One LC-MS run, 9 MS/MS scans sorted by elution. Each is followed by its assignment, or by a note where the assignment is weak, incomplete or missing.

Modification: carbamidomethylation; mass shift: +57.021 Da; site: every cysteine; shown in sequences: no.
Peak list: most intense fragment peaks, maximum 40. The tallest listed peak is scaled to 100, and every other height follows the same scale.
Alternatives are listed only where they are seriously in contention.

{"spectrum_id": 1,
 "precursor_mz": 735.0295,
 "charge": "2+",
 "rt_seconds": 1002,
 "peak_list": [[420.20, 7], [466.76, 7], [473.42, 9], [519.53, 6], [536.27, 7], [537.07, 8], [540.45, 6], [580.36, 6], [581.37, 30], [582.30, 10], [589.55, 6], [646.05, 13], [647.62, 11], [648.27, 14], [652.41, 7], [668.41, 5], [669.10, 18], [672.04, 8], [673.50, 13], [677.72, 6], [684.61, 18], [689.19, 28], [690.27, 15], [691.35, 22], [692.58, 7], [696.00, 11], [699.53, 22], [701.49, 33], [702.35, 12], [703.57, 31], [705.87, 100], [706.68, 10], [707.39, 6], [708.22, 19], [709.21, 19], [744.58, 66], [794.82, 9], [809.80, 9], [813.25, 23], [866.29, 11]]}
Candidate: no reliable match

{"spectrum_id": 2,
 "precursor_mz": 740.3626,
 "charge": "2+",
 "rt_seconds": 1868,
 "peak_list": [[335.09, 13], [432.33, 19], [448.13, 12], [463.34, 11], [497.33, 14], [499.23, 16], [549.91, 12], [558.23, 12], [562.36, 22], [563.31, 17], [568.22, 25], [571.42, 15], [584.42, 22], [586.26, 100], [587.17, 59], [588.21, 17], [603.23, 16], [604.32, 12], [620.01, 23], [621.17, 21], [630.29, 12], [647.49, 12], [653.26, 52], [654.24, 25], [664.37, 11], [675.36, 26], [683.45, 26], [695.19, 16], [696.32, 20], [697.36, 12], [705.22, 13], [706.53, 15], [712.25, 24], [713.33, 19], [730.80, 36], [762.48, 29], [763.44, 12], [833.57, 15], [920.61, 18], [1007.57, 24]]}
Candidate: LGSNTSSASLVQCR
Certainty: 0.98
Protein match: Uncharacterized protein (TCDM_05642, V5AY62); Location: 469-482
Peak annotations:
y(2): 335.09
y(3): 463.34
y(4): 562.36
b(7)-17: 630.29
b(7): 647.49
y(5): 675.36
y(6): 762.48
y(6) iso1: 763.44
y(7): 833.57
y(8): 920.61
y(9): 1007.57

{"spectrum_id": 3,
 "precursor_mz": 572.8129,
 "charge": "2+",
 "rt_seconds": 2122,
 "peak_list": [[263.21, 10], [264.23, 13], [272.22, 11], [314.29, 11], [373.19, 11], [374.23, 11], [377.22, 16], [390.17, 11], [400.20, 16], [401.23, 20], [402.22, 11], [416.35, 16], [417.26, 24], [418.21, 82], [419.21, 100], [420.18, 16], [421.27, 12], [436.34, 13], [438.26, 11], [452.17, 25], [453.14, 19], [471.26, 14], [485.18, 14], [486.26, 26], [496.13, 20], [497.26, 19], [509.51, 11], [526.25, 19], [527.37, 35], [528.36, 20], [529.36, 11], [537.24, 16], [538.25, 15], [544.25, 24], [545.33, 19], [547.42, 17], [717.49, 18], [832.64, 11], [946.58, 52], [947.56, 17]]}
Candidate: VVNDGLGLTEK
Certainty: 0.85
Could also be: something unlisted 0.15
Protein match: RNA-editing substrate-binding complex 6 protein domain-containing protein (TCDM_02875, V5B510); Location: 225-235
Peak annotations:
y(3): 377.22
a(4): 400.20
b(5): 485.18
y(5): 547.42
y(7): 717.49
y(8): 832.64
y(9): 946.58
y(9) iso1: 947.56

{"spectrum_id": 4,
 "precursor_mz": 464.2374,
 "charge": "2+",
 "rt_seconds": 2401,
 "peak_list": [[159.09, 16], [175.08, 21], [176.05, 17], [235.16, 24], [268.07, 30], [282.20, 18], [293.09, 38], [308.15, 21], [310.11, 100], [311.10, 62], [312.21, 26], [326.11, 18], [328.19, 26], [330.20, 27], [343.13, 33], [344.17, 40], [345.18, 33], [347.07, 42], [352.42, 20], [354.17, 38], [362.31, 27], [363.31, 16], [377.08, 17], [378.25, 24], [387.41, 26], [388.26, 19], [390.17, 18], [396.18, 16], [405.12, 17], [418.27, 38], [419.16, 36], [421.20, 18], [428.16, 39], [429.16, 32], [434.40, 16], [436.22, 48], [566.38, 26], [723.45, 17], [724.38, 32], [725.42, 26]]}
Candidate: no peptide assigned

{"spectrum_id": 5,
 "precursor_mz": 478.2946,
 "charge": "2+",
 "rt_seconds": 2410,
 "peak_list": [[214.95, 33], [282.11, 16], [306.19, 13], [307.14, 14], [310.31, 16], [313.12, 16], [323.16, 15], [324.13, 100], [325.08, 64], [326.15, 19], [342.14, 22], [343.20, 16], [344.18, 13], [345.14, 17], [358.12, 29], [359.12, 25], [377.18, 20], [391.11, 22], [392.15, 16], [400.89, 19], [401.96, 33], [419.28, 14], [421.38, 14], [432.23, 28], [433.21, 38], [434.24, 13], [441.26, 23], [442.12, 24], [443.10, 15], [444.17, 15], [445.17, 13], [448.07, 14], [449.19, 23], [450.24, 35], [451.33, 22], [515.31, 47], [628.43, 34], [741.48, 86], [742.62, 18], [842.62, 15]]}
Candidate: ITILPAEAK
Certainty: 0.75
Could also be: something unlisted 0.25
Peak annotations:
b(3)-18: 310.31
b(4): 441.26
y(5): 515.31
y(6): 628.43
y(7): 741.48
y(7) iso1: 742.62
y(8): 842.62

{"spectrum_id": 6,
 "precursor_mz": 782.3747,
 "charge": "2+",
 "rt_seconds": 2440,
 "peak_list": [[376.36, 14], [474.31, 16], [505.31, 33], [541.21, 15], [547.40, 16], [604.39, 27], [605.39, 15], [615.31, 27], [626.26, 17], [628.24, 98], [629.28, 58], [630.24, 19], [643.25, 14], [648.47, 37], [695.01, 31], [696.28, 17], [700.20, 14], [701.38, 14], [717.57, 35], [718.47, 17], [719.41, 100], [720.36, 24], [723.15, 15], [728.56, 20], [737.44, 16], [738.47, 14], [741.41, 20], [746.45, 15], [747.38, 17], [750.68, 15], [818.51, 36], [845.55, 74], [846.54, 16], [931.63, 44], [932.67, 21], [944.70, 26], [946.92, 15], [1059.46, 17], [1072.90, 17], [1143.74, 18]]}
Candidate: no confident match

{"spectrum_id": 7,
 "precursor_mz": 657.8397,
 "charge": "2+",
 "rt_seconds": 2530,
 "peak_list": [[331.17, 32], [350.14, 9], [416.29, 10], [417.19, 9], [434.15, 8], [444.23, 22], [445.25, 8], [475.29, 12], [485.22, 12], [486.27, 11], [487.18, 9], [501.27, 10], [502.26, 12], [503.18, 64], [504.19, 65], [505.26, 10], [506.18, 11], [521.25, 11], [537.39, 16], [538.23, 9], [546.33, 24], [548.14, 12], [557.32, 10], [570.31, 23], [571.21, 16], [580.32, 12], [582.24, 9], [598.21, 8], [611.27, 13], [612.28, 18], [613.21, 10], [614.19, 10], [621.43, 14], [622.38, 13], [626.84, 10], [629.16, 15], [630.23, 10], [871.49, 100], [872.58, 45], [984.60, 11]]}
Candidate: MAQLPIDPSQSK
Certainty: 0.55
Could also be: something unlisted 0.45
Peak annotations:
b(3): 331.17
a(4): 416.29
b(4): 444.23
b(4) iso1: 445.25
y(5): 546.33
y(8): 871.49
y(8) iso1: 872.58
y(9): 984.60

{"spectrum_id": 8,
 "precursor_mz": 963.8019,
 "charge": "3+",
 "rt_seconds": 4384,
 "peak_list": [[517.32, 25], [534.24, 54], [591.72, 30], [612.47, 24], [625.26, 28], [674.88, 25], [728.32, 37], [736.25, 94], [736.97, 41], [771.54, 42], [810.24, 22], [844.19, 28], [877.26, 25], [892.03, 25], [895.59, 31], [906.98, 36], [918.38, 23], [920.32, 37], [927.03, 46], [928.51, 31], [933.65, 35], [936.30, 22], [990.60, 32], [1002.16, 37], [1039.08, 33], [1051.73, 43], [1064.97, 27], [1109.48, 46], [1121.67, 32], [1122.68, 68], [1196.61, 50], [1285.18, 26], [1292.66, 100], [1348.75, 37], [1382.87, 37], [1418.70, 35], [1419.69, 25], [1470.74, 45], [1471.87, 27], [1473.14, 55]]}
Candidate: no reliable match

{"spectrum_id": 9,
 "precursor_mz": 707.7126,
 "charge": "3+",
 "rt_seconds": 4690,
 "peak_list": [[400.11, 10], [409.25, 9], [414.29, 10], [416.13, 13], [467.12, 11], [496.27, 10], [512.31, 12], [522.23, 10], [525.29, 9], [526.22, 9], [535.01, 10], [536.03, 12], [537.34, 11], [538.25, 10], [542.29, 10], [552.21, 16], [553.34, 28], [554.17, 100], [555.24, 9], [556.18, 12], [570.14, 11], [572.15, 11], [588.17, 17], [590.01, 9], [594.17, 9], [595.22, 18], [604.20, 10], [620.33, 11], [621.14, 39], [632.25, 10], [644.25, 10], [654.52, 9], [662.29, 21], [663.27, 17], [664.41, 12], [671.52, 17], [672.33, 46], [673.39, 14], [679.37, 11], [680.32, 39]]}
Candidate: no confident match

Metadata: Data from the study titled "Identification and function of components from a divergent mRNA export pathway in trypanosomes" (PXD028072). The analysed material came from Trypanosoma cruzi Dm28c. The study looks for protein interactors of the mRNA export factors TcSub2 and TceIF4AIII in Trypanosoma cruzi, to find new parts of the trypanosome mRNA maturation and export machinery. Each bait purification is paired with a wild-type control purification. Experimental condition: strain: Dm28c; treatment: pull-down bait TceIF4AIII. Digest: trypsin. Mass spectrometer: LTQ Orbitrap XL ETD. Fragment masses are of low resolution, good to about 0.5 m/z.